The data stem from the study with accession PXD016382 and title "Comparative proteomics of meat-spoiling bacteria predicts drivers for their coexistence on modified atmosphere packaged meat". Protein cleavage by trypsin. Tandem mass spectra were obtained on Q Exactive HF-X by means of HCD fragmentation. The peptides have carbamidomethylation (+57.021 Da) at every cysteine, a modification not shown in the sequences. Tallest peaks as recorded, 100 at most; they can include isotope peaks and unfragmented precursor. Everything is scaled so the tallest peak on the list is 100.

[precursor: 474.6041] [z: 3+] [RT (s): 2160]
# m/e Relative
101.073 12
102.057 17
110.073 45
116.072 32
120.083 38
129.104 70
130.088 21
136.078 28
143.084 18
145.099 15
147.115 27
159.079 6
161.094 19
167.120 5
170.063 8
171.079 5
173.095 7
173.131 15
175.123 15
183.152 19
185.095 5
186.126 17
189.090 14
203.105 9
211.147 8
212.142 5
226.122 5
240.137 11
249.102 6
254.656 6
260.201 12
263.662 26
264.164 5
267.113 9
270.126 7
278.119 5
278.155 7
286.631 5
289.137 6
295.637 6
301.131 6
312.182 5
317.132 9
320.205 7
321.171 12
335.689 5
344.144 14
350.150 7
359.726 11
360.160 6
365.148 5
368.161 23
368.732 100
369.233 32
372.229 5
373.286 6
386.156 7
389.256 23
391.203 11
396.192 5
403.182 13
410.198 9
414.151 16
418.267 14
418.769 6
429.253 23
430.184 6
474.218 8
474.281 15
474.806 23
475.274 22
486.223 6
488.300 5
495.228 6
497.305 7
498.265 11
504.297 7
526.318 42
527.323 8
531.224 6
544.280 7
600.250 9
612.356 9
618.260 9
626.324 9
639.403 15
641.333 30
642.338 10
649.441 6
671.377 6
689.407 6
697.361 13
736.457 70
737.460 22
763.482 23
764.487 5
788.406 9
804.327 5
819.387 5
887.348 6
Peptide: KGVQQALAQWHR
Match probability: 0.90
Other contenders: none
Modifications: none
Bond coverage: 7 of 11
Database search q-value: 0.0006
Protein match: Ribonuclease HII (rnhB, A0A1D2LY78)
Measured neutral mass: 1420.790 Da
Fragment assignments: 110.073 (imm H), 186.126 (b2), 175.123 (y1), 697.361 (y5), 101.073 (imm Q), 498.265 (y3), 626.324 (y4), 612.356 (b6), 312.182 (y2)